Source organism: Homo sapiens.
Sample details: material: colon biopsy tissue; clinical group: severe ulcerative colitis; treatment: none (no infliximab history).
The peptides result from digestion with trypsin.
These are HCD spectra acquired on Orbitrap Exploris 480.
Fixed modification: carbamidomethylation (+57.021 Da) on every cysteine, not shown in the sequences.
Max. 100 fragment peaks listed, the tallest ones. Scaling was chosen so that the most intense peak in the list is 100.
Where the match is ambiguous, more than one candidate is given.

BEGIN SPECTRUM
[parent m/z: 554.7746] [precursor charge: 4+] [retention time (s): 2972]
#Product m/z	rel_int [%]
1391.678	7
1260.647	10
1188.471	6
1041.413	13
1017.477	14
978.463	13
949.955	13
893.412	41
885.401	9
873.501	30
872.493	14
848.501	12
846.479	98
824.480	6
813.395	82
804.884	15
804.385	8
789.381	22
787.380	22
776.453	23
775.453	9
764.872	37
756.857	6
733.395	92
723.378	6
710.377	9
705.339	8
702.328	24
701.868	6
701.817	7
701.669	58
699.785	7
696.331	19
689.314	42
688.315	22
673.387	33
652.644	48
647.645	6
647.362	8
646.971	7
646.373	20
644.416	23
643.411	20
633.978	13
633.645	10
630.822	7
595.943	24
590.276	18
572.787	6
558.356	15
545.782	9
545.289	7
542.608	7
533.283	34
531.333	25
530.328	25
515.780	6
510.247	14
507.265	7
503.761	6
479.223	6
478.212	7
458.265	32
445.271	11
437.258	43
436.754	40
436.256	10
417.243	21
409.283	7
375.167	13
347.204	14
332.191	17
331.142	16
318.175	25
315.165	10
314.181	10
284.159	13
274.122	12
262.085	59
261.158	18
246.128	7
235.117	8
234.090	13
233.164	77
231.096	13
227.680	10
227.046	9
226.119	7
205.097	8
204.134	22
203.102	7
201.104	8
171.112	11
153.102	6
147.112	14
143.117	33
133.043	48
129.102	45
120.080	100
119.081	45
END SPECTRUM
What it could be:
#1 IFGICPHMTEDNKDLIQGK | 0.99
Modifications: only the fixed ones; Formula: C96H154N26O30S2; Matched intensity: 44%; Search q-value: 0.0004; From protein: Protein disulfide-isomerase A3 (PDIA3, P30101); Taxon: Homo sapiens; Order not shown by the fragments: T9-E10, N12-K13
Fragment assignments:
* 120.080 = imm. F
* 129.102 = y1-H2O
* 133.043 = imm. C(cam)
* 147.112 = y1
* 204.134 = y2
* 233.164 = a2
* 261.158 = b2
* 314.181 = y3-H2O
* 315.165 = y3-NH3
* 318.175 = b3
* 331.142 = internal GIC
* 332.191 = y3
* 445.271 = y4
* 458.265 = y8^2
* 478.212 = internal FGIC
* 507.265 = y9-NH3^2
* 510.247 = y13^3
* 515.780 = y9^2
* 542.608 = y14^3
* 558.356 = y5
* 595.943 = y15^3
* 630.822 = y11^2
* 633.645 = y16^3
* 633.978 = y16^3+i
* 652.644 = y17^3
* 673.387 = y6
* 699.785 = b12-NH3^2
* 701.669 = y18^3
* 764.872 = y13^2
* 804.385 = y14-H2O^2
* 804.884 = y14-NH3^2
* 813.395 = y14^2
* 893.412 = y15^2
* 949.955 = y16^2
* 978.463 = y17^2
* 1260.647 = y11
* 1391.678 = y12